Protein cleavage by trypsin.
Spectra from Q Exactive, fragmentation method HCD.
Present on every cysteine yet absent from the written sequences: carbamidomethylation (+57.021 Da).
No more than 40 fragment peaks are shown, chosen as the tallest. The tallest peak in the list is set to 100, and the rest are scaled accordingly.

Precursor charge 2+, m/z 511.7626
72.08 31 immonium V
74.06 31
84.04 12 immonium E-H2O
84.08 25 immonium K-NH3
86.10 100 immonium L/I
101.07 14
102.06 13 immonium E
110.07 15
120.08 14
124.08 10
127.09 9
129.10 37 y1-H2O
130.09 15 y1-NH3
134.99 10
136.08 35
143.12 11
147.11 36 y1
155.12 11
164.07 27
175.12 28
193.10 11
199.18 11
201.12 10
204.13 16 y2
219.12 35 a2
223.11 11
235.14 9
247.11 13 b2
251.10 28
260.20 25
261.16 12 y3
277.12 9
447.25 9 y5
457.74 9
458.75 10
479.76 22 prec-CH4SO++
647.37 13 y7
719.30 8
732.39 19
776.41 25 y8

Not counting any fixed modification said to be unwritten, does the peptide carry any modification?
Yes. What should be reported: oxidation on M1.

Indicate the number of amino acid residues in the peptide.
Length: 10 residues.

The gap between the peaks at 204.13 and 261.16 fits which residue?
A gap of 57.03 fits glycine (G), residue mass 57.02.

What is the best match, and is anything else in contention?
M[+15.9949]VESISVGGK, probability 0.99

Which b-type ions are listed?
b2.